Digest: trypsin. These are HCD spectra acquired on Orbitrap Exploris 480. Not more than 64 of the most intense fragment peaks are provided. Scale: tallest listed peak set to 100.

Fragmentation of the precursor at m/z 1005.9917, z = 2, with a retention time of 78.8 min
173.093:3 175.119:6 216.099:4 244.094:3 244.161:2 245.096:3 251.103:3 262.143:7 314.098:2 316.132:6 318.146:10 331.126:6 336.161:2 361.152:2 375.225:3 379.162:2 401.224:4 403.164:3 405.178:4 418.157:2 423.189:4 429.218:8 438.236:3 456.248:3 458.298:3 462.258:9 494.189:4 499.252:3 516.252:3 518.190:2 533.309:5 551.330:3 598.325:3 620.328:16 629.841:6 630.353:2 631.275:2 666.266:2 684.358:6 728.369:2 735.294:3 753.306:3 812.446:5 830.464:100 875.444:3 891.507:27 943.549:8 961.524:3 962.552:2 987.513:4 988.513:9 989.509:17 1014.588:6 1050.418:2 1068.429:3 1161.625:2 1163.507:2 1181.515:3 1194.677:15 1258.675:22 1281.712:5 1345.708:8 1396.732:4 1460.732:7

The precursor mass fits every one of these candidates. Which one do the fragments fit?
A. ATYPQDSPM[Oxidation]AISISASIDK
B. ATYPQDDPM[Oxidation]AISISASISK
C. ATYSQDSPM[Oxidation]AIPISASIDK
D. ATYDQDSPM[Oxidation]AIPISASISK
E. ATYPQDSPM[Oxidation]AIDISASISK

C, i.e. ATYSQDSPM[Oxidation]AIPISASIDK. A count of matched b and y ions gives 6 for A, 2 for B, 17 for C, 2 for D and 2 for E.

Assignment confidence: near certain, 99%
Fragment assignments:
  262.143 y2
  375.225 y3
  462.258 y4
  620.328 y6
  830.464 y8
  943.549 y9
  1014.588 y10
  1161.625 y11
  1258.675 y12
  629.841 y12²⁺
  1345.708 y13
  1460.732 y14
  173.093 b2
  423.189 b4
  753.306 b7
  1068.429 b10
  1181.515 b11
  1194.677 y12-CH4SO
  1281.712 y13-CH4SO
  1396.732 y14-CH4SO
  318.146 b3-H2O
  405.178 b4-H2O
  735.294 b7-H2O
  1050.418 b10-H2O
  1163.507 b11-H2O
  216.099 internal SQ
  244.094 internal QD
  245.096 internal PM[Oxidation]
  251.103 internal YS
  316.132 internal PM[Oxidation]A
  331.126 internal SQD
  361.152 internal YSQ-H2O
  379.162 internal YSQ
  403.164 internal SPM[Oxidation]A
  418.157 internal SQDS
  429.218 internal PM[Oxidation]AI
  456.248 internal PISAS
  494.189 internal YSQD